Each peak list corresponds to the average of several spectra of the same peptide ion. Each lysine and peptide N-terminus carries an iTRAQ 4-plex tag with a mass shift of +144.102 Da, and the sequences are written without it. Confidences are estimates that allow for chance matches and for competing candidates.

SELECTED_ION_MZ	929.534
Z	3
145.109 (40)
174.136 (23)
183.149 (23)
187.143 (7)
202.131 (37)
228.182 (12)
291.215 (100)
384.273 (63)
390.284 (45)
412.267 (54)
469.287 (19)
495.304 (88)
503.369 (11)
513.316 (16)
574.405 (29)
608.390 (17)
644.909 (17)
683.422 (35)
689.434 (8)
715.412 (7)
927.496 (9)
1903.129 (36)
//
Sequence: GPITIGVTSGASTPDKVVEDALVK
How sure: 90%
Modifications: only the fixed ones
Formula: C115[13C]9H212N29[15N]3O39
Matched intensity: 84%
Species: Arabidopsis thaliana
Order not shown by the fragments: P2-I3, I5-G6, V7-D15, K16-E19
Explained peaks:
y_1+	291.22
b_4-H2O+	495.30
a_3+	384.27
b_3+	412.27
y_2+	390.28
whole tag	145.11
b_1+	202.13
b_6+	683.42
y_4+	574.41
a_1+	174.14
b_5-H2O+	608.39
y_9++	644.91
b_4+	513.32
y_3+	503.37
y_5+	689.43

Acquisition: The material is from Arabidopsis thaliana. Fragment ions were generated by HCD.